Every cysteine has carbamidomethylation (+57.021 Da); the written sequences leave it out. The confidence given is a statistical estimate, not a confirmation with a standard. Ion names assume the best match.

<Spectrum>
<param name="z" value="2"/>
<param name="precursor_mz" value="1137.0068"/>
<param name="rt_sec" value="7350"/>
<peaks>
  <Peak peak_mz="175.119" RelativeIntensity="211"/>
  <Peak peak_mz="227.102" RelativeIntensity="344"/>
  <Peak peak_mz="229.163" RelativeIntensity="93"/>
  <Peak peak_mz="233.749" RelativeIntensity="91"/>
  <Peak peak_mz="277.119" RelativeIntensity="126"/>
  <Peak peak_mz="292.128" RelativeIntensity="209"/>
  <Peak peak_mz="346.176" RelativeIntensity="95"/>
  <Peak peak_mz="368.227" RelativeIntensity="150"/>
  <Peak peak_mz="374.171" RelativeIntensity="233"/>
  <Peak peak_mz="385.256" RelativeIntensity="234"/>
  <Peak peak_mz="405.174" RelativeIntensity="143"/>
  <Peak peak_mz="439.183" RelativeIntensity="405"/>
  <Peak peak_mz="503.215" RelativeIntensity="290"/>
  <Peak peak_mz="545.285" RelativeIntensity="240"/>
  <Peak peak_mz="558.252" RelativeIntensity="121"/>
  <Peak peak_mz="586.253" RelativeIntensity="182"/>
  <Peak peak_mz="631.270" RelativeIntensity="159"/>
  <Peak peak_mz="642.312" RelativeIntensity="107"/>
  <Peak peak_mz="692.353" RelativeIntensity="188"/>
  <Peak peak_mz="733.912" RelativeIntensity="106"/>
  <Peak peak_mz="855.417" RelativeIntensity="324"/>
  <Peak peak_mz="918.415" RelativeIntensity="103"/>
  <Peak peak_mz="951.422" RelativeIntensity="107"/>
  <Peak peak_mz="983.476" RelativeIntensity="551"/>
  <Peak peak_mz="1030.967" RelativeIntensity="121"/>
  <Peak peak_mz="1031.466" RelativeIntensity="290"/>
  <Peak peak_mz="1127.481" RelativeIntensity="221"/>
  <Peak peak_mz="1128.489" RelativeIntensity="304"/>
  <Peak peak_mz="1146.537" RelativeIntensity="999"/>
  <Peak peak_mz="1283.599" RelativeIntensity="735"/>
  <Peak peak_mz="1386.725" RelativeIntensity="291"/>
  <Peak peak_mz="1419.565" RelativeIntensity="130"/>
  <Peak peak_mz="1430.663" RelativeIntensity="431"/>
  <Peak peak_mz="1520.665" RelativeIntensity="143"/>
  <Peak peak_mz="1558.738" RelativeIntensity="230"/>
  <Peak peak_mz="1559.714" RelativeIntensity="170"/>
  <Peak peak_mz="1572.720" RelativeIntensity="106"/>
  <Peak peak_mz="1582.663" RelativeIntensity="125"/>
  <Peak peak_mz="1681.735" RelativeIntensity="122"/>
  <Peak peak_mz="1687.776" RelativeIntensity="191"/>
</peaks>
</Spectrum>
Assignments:
- y1 +R, 175.119
- y3 +PL, 385.256
- y4 +C, 545.285
- y5 +F, 692.353
- y6 +Y, 855.417
- y7 +Q, 983.476
- y8 +Y, 1146.537
- y9 +H, 1283.599
- y9++, 642.312
- y10 +F, 1430.663
- y11 +Q, 1558.738
- y12 +E, 1687.776
- y15++ +PEF, 1030.967
- b4, 439.183
- b5 +F, 586.253
- b9, 1127.481
- y3-NH3, 368.227
- b3-H2O, 292.128
- a5, 558.252
- prec-NH3++, 1128.489
- int PE, 227.102
- int EF, 277.119
- int PEF, 374.171
- int FEQ, 405.174
- int PEFE, 503.215
- int PEFEQ, 631.270
- y15++ isotope, 1031.466
Call: [Gln->pyro-Glu]-QTPEFEQFHYQYFCPLR
Chance of being right: 99%
Competing matches: none close
PTMs: cyclisation to pyroglutamate on the N-terminus | Elemental formula: C107H141N25O29S | Monoisotopic mass: 2272.0048 Da | Matched intensity: 82% | Cleavages seen: 13 of 16 | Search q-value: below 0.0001 | From protein: FERM domain-containing protein 5 (FRMD5, Q7Z6J6) | Neutral mass: 2271.999 Da | Stretches of unproven order: Q1-T2, P3-E4, P15-L16

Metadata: The sample under study is from Homo sapiens. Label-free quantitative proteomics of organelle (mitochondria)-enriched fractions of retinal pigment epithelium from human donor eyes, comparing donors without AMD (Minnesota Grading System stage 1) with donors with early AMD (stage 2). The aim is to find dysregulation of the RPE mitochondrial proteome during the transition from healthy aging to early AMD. Protein cleavage by trypsin. MS used: Orbitrap Fusion Lumos.